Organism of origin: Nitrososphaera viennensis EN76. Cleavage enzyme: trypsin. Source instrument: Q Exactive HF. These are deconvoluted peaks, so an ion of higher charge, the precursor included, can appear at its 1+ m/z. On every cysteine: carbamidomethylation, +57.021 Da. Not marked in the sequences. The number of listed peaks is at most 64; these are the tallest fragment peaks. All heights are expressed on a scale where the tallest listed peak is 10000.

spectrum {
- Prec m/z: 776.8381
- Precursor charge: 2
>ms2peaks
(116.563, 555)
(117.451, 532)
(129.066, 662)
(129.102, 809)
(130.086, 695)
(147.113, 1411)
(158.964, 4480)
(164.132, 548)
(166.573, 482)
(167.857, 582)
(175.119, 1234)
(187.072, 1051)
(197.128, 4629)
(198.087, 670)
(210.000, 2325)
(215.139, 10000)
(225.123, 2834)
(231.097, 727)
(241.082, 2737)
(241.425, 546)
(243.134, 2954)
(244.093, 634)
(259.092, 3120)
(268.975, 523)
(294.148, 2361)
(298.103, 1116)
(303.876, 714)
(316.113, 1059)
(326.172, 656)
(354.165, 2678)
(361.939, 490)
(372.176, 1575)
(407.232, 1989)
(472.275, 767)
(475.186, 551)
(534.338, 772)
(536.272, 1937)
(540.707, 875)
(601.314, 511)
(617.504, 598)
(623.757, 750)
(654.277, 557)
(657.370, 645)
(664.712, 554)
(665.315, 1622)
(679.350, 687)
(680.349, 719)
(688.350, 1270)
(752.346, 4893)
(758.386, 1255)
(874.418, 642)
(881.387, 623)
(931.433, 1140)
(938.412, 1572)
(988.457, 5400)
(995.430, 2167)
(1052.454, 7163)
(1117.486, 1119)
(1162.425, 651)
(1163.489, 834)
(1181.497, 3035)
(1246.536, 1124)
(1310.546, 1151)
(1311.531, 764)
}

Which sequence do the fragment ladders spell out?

The neutral mass calculated from the precursor m/z 776.8381 and charge 2+ is 1551.662 Da.

y fragments, read from the C-terminus, starting with one water and one proton (19.018):
y1 147.113: +128.095 = K
y2 294.148: +147.035 = M(+15.99)
y3 407.232: +113.084 = L/I
y4 536.272: +129.040 = E
y5 665.315: +129.043 = E
y6 752.346: +87.031 = S
y7 881.387: +129.041 = E
y8 938.412: +57.025 = G
y9 995.430: +57.018 = G
y10 1052.454: +57.024 = G
y11 1181.497: +129.043 = E
y12 1310.546: +129.049 = E
Gap between the last y ion and the whole peptide (MH+): 242.12 = a gap that could be E + L/I, or K + N

b series, reading in from the N-terminus, initial value a proton (1.007):
b2 243.134: +242.127 = a gap that could be E + L/I, or K + N
b3 372.176: +129.042 = E

Sequence with mass gaps: <gap 242.127>EEGGGESEELM[+15.9949]K. Any L could be I.

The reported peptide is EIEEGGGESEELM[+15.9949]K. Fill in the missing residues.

The gap of 242.127 is EI, calculated 242.127.
The peptide's calculated mass is 1551.661 Da.

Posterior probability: 99%
Ions assigned: {"a2+": 215.139, "y10+": 1052.454, "y10-CH4SO+": 988.457, "y6+": 752.346, "int. EE": 259.092, "y11+": 1181.497, "b2+": 243.134, "b2-H2O+": 225.123, "int. EE-H2O": 241.082, "b3-H2O+": 354.165, "y2+": 294.148, "y9+": 995.430, "y3+": 407.232, "y4+": 536.272, "y5+": 665.315, "b3+": 372.176, "y8+": 938.412, "y1+": 147.113, "y6-CH4SO+": 688.350, "y12+": 1310.546, "y9-CH4SO+": 931.433, "y12-CH4SO+": 1246.536, "int. EEG-H2O": 298.103, "int. EEG": 316.113, "int. EG": 187.072, "y11-H2O+": 1163.489, "y1-H2O+": 129.102, "y4-CH4SO+": 472.275, "int. EE-CO": 231.097, "y1-NH3+": 130.086, "y8-CH4SO+": 874.418, "int. EGG": 244.093, "y7+": 881.387, "b7-H2O+": 654.277, "y5-CH4SO+": 601.314}